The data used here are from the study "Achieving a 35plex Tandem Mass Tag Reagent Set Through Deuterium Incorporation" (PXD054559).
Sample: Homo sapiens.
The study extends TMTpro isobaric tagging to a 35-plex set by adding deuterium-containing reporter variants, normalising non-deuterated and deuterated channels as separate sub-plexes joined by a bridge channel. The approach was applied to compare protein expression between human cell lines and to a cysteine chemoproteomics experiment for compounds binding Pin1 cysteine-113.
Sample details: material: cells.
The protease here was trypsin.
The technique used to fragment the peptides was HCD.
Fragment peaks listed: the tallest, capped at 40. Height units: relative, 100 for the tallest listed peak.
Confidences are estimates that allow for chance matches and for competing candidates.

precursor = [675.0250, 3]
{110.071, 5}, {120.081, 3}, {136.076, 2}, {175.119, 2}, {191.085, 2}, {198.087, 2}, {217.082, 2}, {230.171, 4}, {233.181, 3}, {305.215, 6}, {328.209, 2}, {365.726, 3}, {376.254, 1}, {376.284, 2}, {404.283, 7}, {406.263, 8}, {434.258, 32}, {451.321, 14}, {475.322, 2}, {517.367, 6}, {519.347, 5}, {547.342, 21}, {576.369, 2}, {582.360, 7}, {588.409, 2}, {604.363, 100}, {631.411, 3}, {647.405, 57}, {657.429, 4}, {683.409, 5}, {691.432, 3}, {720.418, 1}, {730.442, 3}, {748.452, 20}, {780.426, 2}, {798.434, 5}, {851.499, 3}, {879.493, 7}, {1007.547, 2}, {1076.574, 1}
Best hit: [TMTpro]-VISSGMQSMDTMK[TMTpro] 0.99
Modifications: a TMTpro tag on the N-terminus and a TMTpro tag on K13; Matched intensity: 25%; Cleavages seen: 10 of 12; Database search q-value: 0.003; Protein: N-acetylneuraminate-9-phosphate synthase (NANS, Q9NR45); Protein positions: 154-166; Residues whose order the peaks leave open: S8-M9
Labelled peaks: [(748.45, "b(5)"), (451.32, "y(1)"), (879.49, "b(6)"), (404.28, "b(1)"), (582.36, "y(2)"), (517.37, "b(2)"), (305.22, "intact tag"), (798.43, "y(4)"), (683.41, "y(3)"), (691.43, "b(4)"), (851.50, "a(6)"), (730.44, "b(5)-H2O"), (1007.55, "b(7)"), (780.43, "y(4)-H2O"), (376.28, "a(1)"), (1076.57, "b(8)-H2O")]